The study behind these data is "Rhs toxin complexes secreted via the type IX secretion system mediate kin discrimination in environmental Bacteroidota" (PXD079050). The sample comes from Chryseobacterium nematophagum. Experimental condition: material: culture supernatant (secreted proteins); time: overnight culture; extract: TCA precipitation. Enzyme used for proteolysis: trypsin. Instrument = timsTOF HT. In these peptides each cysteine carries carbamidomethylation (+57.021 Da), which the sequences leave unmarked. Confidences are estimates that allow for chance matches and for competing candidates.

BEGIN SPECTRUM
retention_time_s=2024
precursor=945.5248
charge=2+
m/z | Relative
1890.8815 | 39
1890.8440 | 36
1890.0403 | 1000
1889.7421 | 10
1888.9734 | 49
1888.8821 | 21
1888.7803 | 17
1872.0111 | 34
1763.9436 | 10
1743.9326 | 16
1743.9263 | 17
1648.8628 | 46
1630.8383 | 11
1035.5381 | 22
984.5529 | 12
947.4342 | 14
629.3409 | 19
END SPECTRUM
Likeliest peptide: KLHSYLIELNSSGSTIK
ID confidence: 90%
PTMs: none
Chemical formula: C84H140N22O27
Share of listed intensity explained: 82%
Bond coverage: 6 of 16
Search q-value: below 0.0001
Protein: Uncharacterized protein (D1632_10700, A0A3M7LEZ9)
Protein positions: 92-108
Precursor neutral mass: 1889.035 Da
Order not fixed by the main ion series: K1-L2, H3-Y5, L9-T15
Fragment assignments: 1890.0403: p, 1648.8628: y15, 1035.5381: y10, 629.3409: b5, 1743.9263: b16, 984.5529: b8, 1630.8383: b15